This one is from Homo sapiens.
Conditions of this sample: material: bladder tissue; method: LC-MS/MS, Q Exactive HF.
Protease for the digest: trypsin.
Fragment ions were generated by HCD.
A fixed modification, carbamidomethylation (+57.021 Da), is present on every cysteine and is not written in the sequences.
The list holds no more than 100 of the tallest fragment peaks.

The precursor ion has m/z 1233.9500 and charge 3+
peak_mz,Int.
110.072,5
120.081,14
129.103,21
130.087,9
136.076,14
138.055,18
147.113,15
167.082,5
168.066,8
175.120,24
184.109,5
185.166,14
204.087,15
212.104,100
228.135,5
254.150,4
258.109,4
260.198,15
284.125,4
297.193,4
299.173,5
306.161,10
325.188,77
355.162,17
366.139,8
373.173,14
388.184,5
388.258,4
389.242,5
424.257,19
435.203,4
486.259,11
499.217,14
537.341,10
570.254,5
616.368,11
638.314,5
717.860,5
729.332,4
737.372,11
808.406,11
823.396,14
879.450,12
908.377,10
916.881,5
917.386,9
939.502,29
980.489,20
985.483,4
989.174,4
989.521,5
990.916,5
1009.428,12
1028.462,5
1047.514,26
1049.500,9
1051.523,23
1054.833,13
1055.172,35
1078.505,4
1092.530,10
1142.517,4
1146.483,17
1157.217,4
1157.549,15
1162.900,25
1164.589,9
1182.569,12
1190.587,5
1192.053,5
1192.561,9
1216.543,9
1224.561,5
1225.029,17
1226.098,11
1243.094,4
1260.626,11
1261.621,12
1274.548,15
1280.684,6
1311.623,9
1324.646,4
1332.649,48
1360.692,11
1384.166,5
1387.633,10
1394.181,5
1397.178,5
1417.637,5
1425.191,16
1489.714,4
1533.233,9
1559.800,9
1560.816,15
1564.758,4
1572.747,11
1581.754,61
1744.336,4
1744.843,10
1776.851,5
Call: VIPNLPSEGQPALVEVHSMEALLQHTSEQEEMR as its M+1 isotope (fairly high, 90%)
Modified residues: none
Formula: C158H256N44O54S2
Calculated monoisotopic mass: 3697.8080 Da
Explained intensity: 36%
Residues whose order the peaks leave open: V1-I2, P3-N4, G9-Q10, P11-L13, E15-V16, H17-L22, S27-E30
Identified fragments: 110.07 is imm. H, 175.12 is y1, 185.17 is a2, 306.16 is y2, 325.19 is internal IPN, 424.26 is b4, 435.20 is y3, 499.22 is internal PSEGQ, 537.34 is b5, 638.31 is internal PNLPSE, 908.38 is y7, 1009.43 is y8, 1028.46 is y17^2+, 1142.52 is y19^2+, 1146.48 is y9, 1162.90 is y31^3+, 1192.05 is y20^2+, 1192.56 is y20^2+ isotope, 1274.55 is y10, 1332.65 is y23^2+, 1387.63 is y11, 1425.19 is y25^2+, 1489.71 is y26^2+, 1533.23 is y27^2+, 1559.80 is b29-NH3^2+, 1572.75 is y28-H2O^2+, 1581.75 is y28^2+